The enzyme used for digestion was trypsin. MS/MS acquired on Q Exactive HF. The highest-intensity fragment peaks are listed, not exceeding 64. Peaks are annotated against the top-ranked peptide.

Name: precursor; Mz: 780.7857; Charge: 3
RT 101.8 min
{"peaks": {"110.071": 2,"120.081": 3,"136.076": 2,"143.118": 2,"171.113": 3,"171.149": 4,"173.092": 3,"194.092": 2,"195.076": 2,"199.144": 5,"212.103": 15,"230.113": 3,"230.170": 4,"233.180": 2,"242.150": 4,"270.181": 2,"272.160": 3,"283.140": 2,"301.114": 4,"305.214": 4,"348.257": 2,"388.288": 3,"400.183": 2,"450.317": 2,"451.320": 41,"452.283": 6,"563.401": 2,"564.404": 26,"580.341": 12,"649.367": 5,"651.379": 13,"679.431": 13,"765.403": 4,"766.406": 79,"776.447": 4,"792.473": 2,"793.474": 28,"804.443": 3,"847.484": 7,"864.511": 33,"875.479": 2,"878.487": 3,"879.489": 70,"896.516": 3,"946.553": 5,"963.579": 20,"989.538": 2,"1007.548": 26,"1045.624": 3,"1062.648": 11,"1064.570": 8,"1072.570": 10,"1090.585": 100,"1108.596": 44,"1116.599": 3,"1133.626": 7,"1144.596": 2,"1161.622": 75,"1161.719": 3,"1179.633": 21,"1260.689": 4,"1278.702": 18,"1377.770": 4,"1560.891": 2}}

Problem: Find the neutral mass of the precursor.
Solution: Result 2339.335 Da; calc: (m/z − 1.00728) × 3.

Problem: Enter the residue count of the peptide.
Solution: 16 amino acid residues.

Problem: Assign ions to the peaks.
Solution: 451.320: y1, 564.404: y2, 679.431: y3, 793.474: y4, 864.511: y5, 963.579: y6, 1062.648: y7, 1161.719: y8, 452.283: b1, 580.341: b2, 651.379: b3, 766.406: b4, 879.489: b5, 1007.548: b6, 1108.596: b7, 1179.633: b8, 1278.702: b9, 1377.770: b10, 776.447: y4-17, 847.484: y5-17, 946.553: y6-17, 1045.624: y7-17, 989.538: b6-18, 1090.585: b7-18, 1161.622: b8-18, 1260.689: b9-18, 143.118: int. AV-28, 171.113: int. AV, 171.149: int. VV-28, 173.092: int. TA, 199.144: int. VV, 212.103: int. QT-18, 230.113: int. QT, 242.150: int. LQ, 270.181: int. AVV, 272.160: int. TAV, 301.114: int. AND, 400.183: int. VAND, 120.081: imm(F), 305.214: tag ion

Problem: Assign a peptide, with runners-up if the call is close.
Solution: {"[+304.2071]-FQADLQTAVVVANDIK[+304.2071]": "99%"}